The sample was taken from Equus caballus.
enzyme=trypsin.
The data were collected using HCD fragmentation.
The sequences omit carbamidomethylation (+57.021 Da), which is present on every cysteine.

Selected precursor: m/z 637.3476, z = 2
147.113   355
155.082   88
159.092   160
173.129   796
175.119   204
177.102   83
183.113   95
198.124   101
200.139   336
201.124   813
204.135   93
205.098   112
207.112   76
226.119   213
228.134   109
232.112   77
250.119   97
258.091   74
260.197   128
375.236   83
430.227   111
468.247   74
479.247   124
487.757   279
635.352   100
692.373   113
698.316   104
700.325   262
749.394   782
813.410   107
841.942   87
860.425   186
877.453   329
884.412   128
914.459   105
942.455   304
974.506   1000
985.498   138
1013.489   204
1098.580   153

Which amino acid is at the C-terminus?
The residue is arginine (R).

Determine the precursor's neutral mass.
1272.681 Da, which is the difference m/z − 1.00728 multiplied by 2.

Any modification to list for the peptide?
No reportable modification.

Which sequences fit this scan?
SIVPQGGPYSLR - 0.99

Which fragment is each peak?
155.082  int GP
173.129  a2
175.119  y1
183.113  b2-18
198.124  int PQ-28
201.124  b2
226.119  int PQ
375.236  y3
430.227  y8-18^2
479.247  y9-17^2
487.757  y9^2
635.352  y5
692.373  y6
749.394  y7
860.425  y8-17
877.453  y8
974.506  y9

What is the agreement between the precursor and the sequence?
The calculated m/z is 637.3486, so the error is -1.6 ppm.

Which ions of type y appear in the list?
y1, y3, y5, y6, y7, y8 and y9.

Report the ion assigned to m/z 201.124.
That peak, m/z 201.124, is b2: the first 2 residues (SI), charge 1+.